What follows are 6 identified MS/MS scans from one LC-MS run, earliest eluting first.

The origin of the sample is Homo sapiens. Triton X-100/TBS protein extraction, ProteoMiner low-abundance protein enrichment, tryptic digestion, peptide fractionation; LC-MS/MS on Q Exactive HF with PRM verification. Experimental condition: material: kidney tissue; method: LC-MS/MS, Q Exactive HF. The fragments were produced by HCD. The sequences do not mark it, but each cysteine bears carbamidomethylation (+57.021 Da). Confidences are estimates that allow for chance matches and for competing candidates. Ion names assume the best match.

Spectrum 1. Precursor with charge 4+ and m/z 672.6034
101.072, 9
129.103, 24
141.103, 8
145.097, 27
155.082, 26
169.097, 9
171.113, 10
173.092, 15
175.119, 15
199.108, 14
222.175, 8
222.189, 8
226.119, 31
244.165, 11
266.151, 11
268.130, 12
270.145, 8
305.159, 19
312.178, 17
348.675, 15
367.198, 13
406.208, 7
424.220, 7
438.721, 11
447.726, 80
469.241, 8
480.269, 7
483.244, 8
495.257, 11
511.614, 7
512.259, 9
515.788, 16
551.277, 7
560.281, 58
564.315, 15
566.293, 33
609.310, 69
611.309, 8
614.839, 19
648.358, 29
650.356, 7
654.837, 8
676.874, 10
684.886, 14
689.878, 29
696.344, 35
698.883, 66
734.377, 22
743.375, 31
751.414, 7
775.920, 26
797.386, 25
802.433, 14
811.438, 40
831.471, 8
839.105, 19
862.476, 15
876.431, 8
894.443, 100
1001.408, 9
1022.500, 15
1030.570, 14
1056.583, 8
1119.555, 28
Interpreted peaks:
175.119 → y(1) +R
312.178 → y(2) +H
512.259 → y(4) +AE
609.310 → y(5) +P
305.159 → y(5)++
696.344 → y(6) +S
348.675 → y(6)++
797.386 → y(7) +T
894.443 → y(8) +P
447.726 → y(8)++
483.244 → y(9)++ +A
1022.500 → y(10) +G
1119.555 → y(11) +P
560.281 → y(11)++
743.375 → y(15)++
839.105 → y(27)+++
173.092 → b(2) +TA
270.145 → b(3) +P
367.198 → b(4) +P
424.220 → b(5) +G
650.356 → b(15)++
698.883 → b(16)++ +P
876.431 → y(8)-H2O
438.721 → y(8)-H2O++
551.277 → y(11)-H2O++
734.377 → y(15)-H2O++
155.082 → b(2)-H2O
406.208 → b(5)-H2O
689.878 → b(16)-H2O++
775.920 → b(18)-H2O++
145.097 → a(2)
141.103 → int(AP-CO)
169.097 → int(AP)
171.113 → int(TP-CO)
199.108 → int(TP)
226.119 → int(PGA)
266.151 → int(APP)
469.241 → int(PGTAAA)
495.257 → int(PPGTAA)
Putative peptide: TAPPGTAAAPAKPAPPATPGAPTSPAEHR (99%)
Molecular formula: C118H187N35O37
Backbone bonds with an ion: 17 of 28

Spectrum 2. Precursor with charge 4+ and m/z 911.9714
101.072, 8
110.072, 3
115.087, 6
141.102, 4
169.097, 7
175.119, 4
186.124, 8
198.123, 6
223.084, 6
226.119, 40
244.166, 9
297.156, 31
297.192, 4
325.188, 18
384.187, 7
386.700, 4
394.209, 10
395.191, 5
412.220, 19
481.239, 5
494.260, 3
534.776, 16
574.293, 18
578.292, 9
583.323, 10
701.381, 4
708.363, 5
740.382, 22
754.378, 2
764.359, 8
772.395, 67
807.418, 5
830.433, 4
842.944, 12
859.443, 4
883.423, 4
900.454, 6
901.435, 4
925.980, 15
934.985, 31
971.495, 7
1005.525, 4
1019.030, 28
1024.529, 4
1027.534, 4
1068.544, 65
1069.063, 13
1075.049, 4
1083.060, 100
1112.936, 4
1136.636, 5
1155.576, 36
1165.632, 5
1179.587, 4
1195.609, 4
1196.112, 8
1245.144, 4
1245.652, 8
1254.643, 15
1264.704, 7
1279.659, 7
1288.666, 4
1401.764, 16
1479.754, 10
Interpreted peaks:
175.119 → y(1) +R
574.293 → y(6)
772.395 → y(8) +PT
386.700 → y(8)++
900.454 → y(9) +Q
971.495 → y(10) +A
1068.544 → y(11) +P
534.776 → y(11)++
1155.576 → y(12) +S
578.292 → y(12)++
1254.643 → y(13) +V
1479.754 → y(15) +PQ
740.382 → y(15)++
1136.636 → b(10)
1264.704 → b(11) +Q
1401.764 → b(12) +H
701.381 → b(12)++
807.418 → b(14)++ +PD
842.944 → b(15)++ +A
934.985 → b(17)++ +PS
1019.030 → b(19)++ +PA
1083.060 → b(20)++ +Q
1195.609 → b(22)++ +PQ
1245.144 → b(23)++ +V
830.433 → b(23)+++
1288.666 → b(24)++ +S
859.443 → b(24)+++
754.378 → y(8)-H2O
883.423 → y(9)-NH3
925.980 → b(17)-H2O++
1279.659 → b(24)-H2O++
141.102 → int(AP-CO)
169.097 → int(AP)
198.123 → int(QP-CO)
226.119 → int(QP)
297.156 → int(PAQ)
325.188 → int(PQV)
384.187 → int(SPAQ)
394.209 → int(PAQP)
412.220 → int(PQVS)
481.239 → int(PSPAQ)
101.072 → Q immonium
110.072 → H immonium
1196.112 → b(22)++ isotope
1245.652 → b(23)++ isotope
Putative peptide: ARPEQSQILIQHPDAPSPAQPQVSPAQPTPSTGGR isolated at M+1 (90%)
Molecular formula: C156H251N49O52
Backbone bonds with an ion: 16 of 34

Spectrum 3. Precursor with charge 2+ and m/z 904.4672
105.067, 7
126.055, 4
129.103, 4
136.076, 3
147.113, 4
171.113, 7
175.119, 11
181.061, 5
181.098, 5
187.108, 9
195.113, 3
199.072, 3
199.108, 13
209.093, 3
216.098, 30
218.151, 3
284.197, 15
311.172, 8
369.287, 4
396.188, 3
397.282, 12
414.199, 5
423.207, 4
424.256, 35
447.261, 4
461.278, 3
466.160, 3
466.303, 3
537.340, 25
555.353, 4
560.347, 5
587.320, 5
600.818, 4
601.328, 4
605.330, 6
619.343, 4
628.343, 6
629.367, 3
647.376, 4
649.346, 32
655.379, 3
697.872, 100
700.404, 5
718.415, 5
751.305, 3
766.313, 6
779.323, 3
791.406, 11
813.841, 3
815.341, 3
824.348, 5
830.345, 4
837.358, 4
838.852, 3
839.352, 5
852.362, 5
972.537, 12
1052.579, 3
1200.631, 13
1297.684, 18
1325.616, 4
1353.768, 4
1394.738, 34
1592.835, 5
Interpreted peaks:
147.113 → y(1) +K
218.151 → y(2) +A
972.537 → y(9)
1200.631 → y(11) +PM
600.818 → y(11)++
1297.684 → y(12) +P
649.346 → y(12)++
1394.738 → y(13) +P
697.872 → y(13)++
1592.835 → y(15) +PT
216.098 → b(2) +SQ
414.199 → b(4) +PT
129.103 → y(1)-H2O
199.072 → b(2)-NH3
396.188 → b(4)-H2O
171.113 → int(PT-CO)
181.098 → int(PT-H2O)
195.113 → int(PP)
199.108 → int(PT)
423.207 → int(PPPM)
Putative peptide: SQPTPPPMPILSQSEAK (90%)
Molecular formula: C79H130N20O26S
Backbone bonds with an ion: 7 of 16

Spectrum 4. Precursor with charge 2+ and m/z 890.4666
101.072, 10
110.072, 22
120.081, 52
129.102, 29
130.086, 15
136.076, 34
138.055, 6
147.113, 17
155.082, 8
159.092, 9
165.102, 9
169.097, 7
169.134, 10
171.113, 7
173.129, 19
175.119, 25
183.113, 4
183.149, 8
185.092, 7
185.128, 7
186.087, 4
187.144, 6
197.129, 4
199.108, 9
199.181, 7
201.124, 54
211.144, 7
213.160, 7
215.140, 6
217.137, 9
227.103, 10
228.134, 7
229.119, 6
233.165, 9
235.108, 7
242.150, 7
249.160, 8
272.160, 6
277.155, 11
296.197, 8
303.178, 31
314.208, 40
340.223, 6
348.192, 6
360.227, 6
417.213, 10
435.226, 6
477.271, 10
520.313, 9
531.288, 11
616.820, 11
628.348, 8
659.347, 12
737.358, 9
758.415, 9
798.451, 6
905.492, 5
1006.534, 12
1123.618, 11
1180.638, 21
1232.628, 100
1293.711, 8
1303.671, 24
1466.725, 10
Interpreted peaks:
175.119 → y(1) +R
303.178 → y(2) +Q
531.288 → y(4) +LD
659.347 → y(5) +Q
758.415 → y(6) +V
905.492 → y(7) +F
1006.534 → y(8) +T
1232.628 → y(10) +PE
616.820 → y(10)++
1303.671 → y(11) +A
1466.725 → y(12) +Y
201.124 → b(2) +SL
314.208 → b(3) +L
477.271 → b(4) +Y
183.113 → b(2)-H2O
296.197 → b(3)-H2O
173.129 → a(2)
169.097 → int(AP)
199.108 → int(PE-CO)
227.103 → int(PE)
228.134 → int(VQ)
229.119 → int(LD)
235.108 → int(YA)
242.150 → int(QL)
249.160 → int(LY-CO)
277.155 → int(LY)
348.192 → int(LYA)
101.072 → Q immonium
120.081 → F immonium
136.076 → Y immonium
Putative peptide: SLLYAPETFVQLDQR (99%)
Molecular formula: C81H126N20O25
Backbone bonds with an ion: 11 of 14

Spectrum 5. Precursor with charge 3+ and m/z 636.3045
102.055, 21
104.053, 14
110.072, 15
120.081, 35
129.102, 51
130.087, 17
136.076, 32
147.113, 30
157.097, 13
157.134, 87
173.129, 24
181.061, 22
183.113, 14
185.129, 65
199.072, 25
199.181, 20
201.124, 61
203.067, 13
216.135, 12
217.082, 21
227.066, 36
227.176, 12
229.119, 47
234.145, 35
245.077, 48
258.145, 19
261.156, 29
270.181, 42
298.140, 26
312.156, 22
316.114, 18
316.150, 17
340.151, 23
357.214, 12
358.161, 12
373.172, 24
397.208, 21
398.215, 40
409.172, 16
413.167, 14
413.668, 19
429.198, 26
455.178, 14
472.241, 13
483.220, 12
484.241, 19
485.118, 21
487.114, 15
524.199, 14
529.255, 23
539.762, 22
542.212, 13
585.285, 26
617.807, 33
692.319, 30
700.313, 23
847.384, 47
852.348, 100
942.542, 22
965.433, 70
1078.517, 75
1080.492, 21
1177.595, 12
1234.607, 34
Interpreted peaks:
147.113 → y(1) +K
261.156 → y(2) +N
398.215 → y(3) +H
529.255 → y(4) +M
692.319 → y(5) +Y
852.348 → y(6) +C
965.433 → y(7) +I
483.220 → y(7)++
1078.517 → y(8) +L
539.762 → y(8)++
1177.595 → y(9) +V
1234.607 → y(10) +G
617.807 → y(10)++
245.077 → b(2) +ED
358.161 → b(3) +L
129.102 → y(1)-H2O
130.087 → y(1)-NH3
227.066 → b(2)-H2O
340.151 → b(3)-H2O
455.178 → b(4)-H2O
542.212 → b(5)-H2O
102.055 → a(1)
217.082 → a(2)
157.097 → int(GV)
173.129 → int(SL-CO)
183.113 → int(SL-H2O)
199.181 → int(LI-CO)
201.124 → int(SL)
203.067 → int(DS)
227.176 → int(LI)
229.119 → int(DL)
258.145 → int(SLG)
270.181 → int(LGV)
298.140 → int(LDS-H2O)
316.150 → int(LDS)
357.214 → int(SLGV)
373.172 → int(DSLG)
104.053 → M immonium
110.072 → H immonium
136.076 → Y immonium
Putative peptide: EDLDSLGVLICYMHNK (99%)
Molecular formula: C82H131N21O27S2
Backbone bonds with an ion: 12 of 15

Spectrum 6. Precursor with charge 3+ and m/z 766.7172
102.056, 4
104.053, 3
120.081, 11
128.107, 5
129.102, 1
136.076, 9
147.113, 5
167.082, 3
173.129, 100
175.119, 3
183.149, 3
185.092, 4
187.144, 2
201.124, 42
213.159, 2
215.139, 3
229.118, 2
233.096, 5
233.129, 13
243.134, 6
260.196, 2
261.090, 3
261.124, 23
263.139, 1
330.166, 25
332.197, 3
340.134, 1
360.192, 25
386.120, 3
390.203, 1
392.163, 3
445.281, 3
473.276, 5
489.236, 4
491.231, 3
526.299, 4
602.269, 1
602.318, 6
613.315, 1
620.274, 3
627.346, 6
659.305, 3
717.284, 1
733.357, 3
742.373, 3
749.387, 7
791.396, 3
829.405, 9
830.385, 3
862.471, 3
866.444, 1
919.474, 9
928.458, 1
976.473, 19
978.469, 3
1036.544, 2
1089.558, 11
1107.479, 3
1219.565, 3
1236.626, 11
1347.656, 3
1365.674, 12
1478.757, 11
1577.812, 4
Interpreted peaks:
147.113 → y(1) +K
260.196 → y(2) +L
526.299 → y(4) +HE
627.346 → y(5) +T
742.373 → y(6) +D
829.405 → y(7) +S
976.473 → y(8) +F
1089.558 → y(9) +I
1236.626 → y(10) +F
1365.674 → y(11) +E
1478.757 → y(12) +I
1577.812 → y(13) +V
919.474 → y(15)++ +PY
201.124 → b(2) +SI
330.166 → b(3) +E
129.102 → y(1)-H2O
1347.656 → y(11)-H2O
173.129 → a(2)
213.159 → int(VI)
215.139 → int(IE-CO)
233.096 → int(EM-CO)
233.129 → int(PY-CO)
243.134 → int(IE)
261.090 → int(EM)
261.124 → int(PY)
263.139 → int(YV)
360.192 → int(PYV)
390.203 → int(IEF)
392.163 → int(MPY)
473.276 → int(PYVI)
491.231 → int(MPYV)
602.318 → int(PYVIE)
749.387 → int(PYVIEF)
102.056 → E immonium
104.053 → M immonium
120.081 → F immonium
136.076 → Y immonium
Putative peptide: SIEMPYVIEFIFSDTHELK (99%)
Molecular formula: C107H160N22O32S
Backbone bonds with an ion: 15 of 18